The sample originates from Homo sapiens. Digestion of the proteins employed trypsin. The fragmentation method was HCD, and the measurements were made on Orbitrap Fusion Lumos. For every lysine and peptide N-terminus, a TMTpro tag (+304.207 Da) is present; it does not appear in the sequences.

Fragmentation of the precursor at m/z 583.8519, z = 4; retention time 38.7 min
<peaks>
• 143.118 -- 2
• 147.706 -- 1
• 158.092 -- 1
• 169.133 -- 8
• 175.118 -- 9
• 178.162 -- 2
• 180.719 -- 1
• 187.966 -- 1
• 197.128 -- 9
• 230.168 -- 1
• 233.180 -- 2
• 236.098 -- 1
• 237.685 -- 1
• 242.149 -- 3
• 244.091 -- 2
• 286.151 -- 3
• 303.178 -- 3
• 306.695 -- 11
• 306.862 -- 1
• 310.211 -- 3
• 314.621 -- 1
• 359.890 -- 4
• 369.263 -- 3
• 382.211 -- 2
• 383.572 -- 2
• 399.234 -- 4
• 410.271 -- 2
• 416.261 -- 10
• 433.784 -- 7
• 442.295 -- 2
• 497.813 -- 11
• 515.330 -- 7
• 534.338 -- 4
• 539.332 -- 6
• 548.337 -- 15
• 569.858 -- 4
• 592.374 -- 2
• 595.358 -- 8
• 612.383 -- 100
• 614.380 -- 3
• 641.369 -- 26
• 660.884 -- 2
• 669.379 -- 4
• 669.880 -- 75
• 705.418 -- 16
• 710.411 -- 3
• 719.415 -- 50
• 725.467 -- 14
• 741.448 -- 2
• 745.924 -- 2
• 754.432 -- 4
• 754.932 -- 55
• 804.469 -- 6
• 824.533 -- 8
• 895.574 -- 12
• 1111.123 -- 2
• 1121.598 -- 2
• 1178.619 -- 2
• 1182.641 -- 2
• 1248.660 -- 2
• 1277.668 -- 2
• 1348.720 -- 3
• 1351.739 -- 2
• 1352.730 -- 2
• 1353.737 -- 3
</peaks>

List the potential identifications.
KEQTADGVAVIPVLQR
Probability correct: 99%

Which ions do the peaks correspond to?
ion	m/z
y1-NH3	158.092
internal PV-CO	169.133
y1	175.118
internal PV	197.128
internal LQ	242.149
internal ADG	244.091
y2-NH3	286.151
y2	303.178
y5++	306.695
internal VIP	310.211
b1++	369.263
y3-NH3	399.234
y3	416.261
b2++	433.784
b3++	497.813
y4	515.330
b4-H2O++	539.332
b4++	548.337
y5-NH3	595.358
y5	612.383
b6++	641.369
b7++	669.880
b8-H2O++	710.411
b8++	719.415
y6	725.467
b9-H2O++	745.924
b9++	754.932
b10++	804.469
y7	824.533
y8	895.574

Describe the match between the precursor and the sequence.
We calculate m/z 583.8516, so the error is +0.6 ppm.

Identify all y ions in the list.
y1, y2, y3, y4, y5, y6, y7 and y8.

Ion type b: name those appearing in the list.
b1, b2, b3, b4, b6, b7, b8, b9 and b10.